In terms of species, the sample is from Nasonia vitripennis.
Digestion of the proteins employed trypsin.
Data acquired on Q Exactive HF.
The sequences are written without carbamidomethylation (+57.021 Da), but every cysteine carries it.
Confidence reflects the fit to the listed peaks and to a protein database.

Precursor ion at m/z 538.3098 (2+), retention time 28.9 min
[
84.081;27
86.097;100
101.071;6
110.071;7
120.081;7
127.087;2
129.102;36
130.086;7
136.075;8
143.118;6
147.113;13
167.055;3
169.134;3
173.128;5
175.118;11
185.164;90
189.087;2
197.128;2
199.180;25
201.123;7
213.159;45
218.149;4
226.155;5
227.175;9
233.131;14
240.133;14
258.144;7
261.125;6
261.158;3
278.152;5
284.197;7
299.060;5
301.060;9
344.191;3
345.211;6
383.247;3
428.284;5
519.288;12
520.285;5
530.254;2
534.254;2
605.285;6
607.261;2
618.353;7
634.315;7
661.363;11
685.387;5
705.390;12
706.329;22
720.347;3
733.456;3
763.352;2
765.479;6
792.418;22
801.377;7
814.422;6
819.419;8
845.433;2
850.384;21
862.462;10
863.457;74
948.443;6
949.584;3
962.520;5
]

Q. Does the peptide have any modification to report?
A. No, nothing to report.

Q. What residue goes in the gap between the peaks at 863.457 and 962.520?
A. Observed difference: 99.063. Matching residue: valine (V). Residue mass: 99.068.

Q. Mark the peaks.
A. y1 at 175.12, y5 at 519.29, y6 at 618.35, y7 at 705.39, y8 at 792.42, y9 at 863.46, y10 at 962.52, b2 at 213.16, b3 at 284.20, y7-H2O++ at 344.19, a2 at 185.16, int. VT-CO at 173.13, int. VT at 201.12, int. VAS-H2O at 240.13, int. VAS at 258.14, immonium L/I at 86.10

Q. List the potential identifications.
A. LVASSVTAATR
Estimated confidence: 0.99